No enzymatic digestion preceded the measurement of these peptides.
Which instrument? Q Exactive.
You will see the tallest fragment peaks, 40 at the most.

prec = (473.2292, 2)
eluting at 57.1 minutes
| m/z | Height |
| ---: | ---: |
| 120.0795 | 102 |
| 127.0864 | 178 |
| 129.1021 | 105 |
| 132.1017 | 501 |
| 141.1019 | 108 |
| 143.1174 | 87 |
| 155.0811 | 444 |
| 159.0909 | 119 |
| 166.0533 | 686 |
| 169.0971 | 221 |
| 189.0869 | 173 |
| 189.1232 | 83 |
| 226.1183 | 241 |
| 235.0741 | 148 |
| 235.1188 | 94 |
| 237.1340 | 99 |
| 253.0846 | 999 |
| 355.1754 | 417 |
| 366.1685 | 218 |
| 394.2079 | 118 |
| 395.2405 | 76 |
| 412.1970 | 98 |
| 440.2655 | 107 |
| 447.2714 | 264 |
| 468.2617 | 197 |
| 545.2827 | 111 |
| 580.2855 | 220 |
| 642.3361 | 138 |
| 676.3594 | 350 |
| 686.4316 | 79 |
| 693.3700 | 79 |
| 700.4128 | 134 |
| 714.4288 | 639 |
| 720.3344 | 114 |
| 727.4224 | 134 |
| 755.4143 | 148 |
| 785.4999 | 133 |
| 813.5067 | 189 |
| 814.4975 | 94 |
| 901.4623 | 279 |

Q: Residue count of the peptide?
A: Number of residues: 9.

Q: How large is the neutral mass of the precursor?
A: From (m/z − 1.00728) × 2 we get 944.444 Da.

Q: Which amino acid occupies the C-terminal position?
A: The residue is methionine (M).

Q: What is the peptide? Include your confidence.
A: GPAPAWLSM[+15.9949] [almost certain]

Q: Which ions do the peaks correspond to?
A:
253.0846,y2
166.0533,y1
155.0811,b2
355.1754,internal PAW
226.1183,b3
169.0971,internal PA
580.2855,b6
366.1685,y3
468.2617,internal PAWL
127.0864,a2
189.0869,y2-CH4SO
235.0741,y2-H2O
159.0909,imm(W)
394.2079,b5
720.3344,y6
141.1019,internal PA-CO
693.3700,b7

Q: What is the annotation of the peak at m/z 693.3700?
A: m/z 693.3700 corresponds to b7, i.e. the first 7 residues (GPAPAWL), charge 1+.

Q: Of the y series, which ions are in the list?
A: y1, y2, y3 and y6.

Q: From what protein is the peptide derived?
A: FIGNL1-interacting regulator of recombination and mitosis (FIRRM, Q9NSG2), residues 825 to 833.

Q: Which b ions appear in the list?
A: b2, b3, b5, b6 and b7.